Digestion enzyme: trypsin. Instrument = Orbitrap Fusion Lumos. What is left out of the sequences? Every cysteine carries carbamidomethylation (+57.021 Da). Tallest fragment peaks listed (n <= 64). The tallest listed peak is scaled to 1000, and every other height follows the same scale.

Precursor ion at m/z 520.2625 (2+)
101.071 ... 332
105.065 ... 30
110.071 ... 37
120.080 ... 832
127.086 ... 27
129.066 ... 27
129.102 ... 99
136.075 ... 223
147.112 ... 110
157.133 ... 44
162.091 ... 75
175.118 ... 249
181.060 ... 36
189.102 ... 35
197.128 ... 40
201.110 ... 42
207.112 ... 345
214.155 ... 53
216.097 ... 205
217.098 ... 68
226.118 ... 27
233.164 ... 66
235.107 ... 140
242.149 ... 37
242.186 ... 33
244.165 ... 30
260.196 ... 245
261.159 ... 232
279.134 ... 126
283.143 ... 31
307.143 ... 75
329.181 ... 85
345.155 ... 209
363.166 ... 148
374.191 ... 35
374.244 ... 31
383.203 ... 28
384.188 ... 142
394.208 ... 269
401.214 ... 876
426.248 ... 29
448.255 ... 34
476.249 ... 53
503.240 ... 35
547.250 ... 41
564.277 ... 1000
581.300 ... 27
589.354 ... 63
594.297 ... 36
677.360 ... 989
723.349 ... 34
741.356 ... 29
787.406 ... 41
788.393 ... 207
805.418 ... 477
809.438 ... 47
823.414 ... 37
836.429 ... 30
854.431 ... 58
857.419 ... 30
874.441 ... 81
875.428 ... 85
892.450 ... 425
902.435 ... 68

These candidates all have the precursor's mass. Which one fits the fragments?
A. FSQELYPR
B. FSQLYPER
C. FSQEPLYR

FSQLYPER, listed as B. The matched b and y ions number 6 for A, 9 for B and 6 for C.

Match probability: 0.99
Marked peaks: 101.071 = Imm-Q, 120.080 = Imm-F, 136.075 = Imm-Y, 175.118 = y1, 207.112 = a2, 214.155 = internal QL-CO, 216.097 = internal SQ, 217.098 = b2-H2O, 235.107 = b2, 242.149 = internal QL, 329.181 = internal SQL, 345.155 = b3-H2O, 363.166 = b3, 383.203 = y3-H2O, 384.188 = y3-NH3, 394.208 = y6-H2O^2, 401.214 = y3, 448.255 = a4, 476.249 = b4, 547.250 = y4-NH3, 564.277 = y4, 677.360 = y5, 787.406 = y6-H2O, 788.393 = y6-NH3, 805.418 = y6, 874.441 = y7-H2O, 875.428 = y7-NH3, 892.450 = y7